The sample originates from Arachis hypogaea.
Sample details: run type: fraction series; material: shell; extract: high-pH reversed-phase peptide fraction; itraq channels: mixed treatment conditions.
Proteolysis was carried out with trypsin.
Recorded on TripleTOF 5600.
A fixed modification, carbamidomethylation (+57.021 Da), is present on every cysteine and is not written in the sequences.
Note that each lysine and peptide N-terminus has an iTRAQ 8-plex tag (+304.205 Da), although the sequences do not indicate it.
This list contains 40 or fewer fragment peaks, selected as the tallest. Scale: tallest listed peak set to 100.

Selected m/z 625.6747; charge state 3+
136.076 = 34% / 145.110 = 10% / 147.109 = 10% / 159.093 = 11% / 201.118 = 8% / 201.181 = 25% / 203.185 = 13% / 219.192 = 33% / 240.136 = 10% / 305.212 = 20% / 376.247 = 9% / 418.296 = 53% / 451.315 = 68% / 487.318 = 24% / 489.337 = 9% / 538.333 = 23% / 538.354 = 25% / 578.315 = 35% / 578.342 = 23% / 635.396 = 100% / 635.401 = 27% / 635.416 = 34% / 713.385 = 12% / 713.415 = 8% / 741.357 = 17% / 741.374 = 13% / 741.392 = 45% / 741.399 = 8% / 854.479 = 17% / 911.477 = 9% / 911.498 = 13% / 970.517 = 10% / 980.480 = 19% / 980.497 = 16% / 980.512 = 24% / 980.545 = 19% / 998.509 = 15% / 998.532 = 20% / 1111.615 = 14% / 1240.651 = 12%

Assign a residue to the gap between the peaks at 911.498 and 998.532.
The separation is 87.034, consistent with serine (S) at residue mass 87.032.

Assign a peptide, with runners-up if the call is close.
LCYIGSLEPSK, probability 0.99

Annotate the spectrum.
136.076 → imm Y
305.212 → intact tag
418.296 → b1
451.315 → y1
538.354 → y2
635.401 → y3
713.385 → a3
741.392 → b3
854.479 → b4
911.498 → b5
980.512 → b6-H2O
998.532 → b6
1111.615 → b7
1240.651 → b8

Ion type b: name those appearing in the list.
b1, b3, b4, b5, b6, b7 and b8.

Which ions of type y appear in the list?
y1, y2 and y3.

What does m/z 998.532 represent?
The signal at m/z 998.532 is annotated b6: the first 6 residues (LCYIGS), charge 1+.

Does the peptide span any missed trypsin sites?
It has none.